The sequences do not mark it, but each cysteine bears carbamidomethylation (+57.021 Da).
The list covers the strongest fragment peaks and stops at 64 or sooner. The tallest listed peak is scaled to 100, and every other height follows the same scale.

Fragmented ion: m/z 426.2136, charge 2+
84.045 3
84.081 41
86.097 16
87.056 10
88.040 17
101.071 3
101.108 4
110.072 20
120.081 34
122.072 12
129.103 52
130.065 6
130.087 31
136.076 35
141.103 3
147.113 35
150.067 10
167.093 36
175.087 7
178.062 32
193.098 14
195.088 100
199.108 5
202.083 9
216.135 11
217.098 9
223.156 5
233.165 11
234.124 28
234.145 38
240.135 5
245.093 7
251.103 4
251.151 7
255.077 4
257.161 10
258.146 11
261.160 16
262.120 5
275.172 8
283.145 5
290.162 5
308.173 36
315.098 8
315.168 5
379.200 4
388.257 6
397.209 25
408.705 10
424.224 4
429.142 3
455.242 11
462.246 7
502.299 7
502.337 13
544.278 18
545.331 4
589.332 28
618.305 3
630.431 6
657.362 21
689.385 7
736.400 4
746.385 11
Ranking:
1) N[+0.9840]FSNLQK (confidence 60%)
2) NFSNLQK via the M+1 peak (confidence 30%)
Deamidation and a 13C precursor both add about 1 Da.
Interpreted peaks (top candidate): 129.103 y1-H2O, 84.081 immonium K-NH3, 147.113 y1, 120.081 immonium F, 130.087 y1-NH3, 589.332 y5, 88.040 a1, 86.097 immonium L/I, 258.146 y2-NH3, 87.056 immonium N, 257.161 y2-H2O, 275.172 y2, 502.299 y4, 245.093 b2-H2O, 388.257 y3, 315.168 int(SNL), 101.108 immonium K, 736.400 y6, 101.071 immonium Q, 84.045 immonium Q-NH3

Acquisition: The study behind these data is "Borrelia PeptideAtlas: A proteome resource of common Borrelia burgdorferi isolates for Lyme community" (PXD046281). Organism: Borreliella burgdorferi. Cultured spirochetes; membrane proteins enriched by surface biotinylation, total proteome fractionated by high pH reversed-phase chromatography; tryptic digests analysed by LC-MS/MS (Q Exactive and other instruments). The sample: run type: fraction series; strain: B31-5A4; extract: total proteome, high pH reversed-phase fractionation; fraction: fraction 13.